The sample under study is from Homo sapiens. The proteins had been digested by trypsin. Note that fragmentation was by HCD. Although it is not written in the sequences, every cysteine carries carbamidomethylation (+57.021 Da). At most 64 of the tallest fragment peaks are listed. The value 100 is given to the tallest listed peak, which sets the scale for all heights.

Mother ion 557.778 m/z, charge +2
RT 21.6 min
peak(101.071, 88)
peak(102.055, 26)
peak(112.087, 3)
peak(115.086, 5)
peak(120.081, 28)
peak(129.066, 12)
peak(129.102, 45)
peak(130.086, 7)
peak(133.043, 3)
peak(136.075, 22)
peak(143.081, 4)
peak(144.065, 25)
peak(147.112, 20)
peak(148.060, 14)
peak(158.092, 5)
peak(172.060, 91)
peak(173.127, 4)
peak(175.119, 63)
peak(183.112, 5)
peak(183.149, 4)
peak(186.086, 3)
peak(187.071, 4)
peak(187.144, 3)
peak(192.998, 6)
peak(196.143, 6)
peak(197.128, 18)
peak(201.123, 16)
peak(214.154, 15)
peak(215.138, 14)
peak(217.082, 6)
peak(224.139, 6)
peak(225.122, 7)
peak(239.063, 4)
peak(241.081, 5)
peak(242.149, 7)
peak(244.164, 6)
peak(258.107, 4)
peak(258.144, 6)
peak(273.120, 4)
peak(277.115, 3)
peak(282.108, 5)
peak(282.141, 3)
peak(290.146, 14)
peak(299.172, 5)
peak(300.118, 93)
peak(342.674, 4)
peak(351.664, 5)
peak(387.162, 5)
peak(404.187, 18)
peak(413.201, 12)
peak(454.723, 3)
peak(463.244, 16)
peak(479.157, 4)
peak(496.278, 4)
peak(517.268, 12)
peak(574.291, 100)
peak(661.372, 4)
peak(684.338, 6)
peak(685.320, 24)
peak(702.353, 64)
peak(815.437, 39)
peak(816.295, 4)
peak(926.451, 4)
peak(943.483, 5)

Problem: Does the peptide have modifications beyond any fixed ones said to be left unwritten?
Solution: Yes, namely acetylation on the N-terminus.

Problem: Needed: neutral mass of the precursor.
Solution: Taking the proton mass 1.00728 off the m/z and then multiplying by 2 gives 1113.541 Da.

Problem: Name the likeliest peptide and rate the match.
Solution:
  (ac)-EQLQGLNDR: 0.99

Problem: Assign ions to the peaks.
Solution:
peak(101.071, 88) Imm-Q
peak(102.055, 26) Imm-E
peak(112.087, 3) Imm-R-NH3
peak(115.086, 5) unassigned
peak(120.081, 28) unassigned
peak(129.066, 12) unassigned
peak(129.102, 45) unassigned
peak(130.086, 7) unassigned
peak(133.043, 3) unassigned
peak(136.075, 22) unassigned
peak(143.081, 4) unassigned
peak(144.065, 25) a(1)
peak(147.112, 20) unassigned
peak(148.060, 14) unassigned
peak(158.092, 5) y(1)-NH3
peak(172.060, 91) b(1)
peak(173.127, 4) unassigned
peak(175.119, 63) y(1)
peak(183.112, 5) unassigned
peak(183.149, 4) unassigned
peak(186.086, 3) int(QG)
peak(187.071, 4) unassigned
peak(187.144, 3) unassigned
peak(192.998, 6) unassigned
peak(196.143, 6) unassigned
peak(197.128, 18) unassigned
peak(201.123, 16) unassigned
peak(214.154, 15) int(QL-CO)
peak(215.138, 14) unassigned
peak(217.082, 6) unassigned
peak(224.139, 6) unassigned
peak(225.122, 7) unassigned
peak(239.063, 4) unassigned
peak(241.081, 5) unassigned
peak(242.149, 7) int(QL)
peak(244.164, 6) unassigned
peak(258.107, 4) unassigned
peak(258.144, 6) unassigned
peak(273.120, 4) y(2)-NH3
peak(277.115, 3) unassigned
peak(282.108, 5) b(2)-H2O
peak(282.141, 3) unassigned
peak(290.146, 14) y(2)
peak(299.172, 5) int(LQG)
peak(300.118, 93) b(2)
peak(342.674, 4) y(6)-H2O++
peak(351.664, 5) unassigned
peak(387.162, 5) y(3)-NH3
peak(404.187, 18) y(3)
peak(413.201, 12) b(3)
peak(454.723, 3) unassigned
peak(463.244, 16) y(8)-H2O++
peak(479.157, 4) unassigned
peak(496.278, 4) unassigned
peak(517.268, 12) y(4)
peak(574.291, 100) y(5)
peak(661.372, 4) unassigned
peak(684.338, 6) y(6)-H2O
peak(685.320, 24) y(6)-NH3
peak(702.353, 64) y(6)
peak(815.437, 39) y(7)
peak(816.295, 4) unassigned
peak(926.451, 4) unassigned
peak(943.483, 5) y(8)

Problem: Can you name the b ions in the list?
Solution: b1, b2 and b3.

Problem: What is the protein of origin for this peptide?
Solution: Alpha-internexin (INA, Q16352), residues 96 to 104; the same sequence is also encoded elsewhere (other genes: 1).

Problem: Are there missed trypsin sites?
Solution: No missed sites.

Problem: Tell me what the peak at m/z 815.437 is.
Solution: The ion observed at m/z 815.437 is y(7). It represents the last 7 residues (LQGLNDR), charge 1+.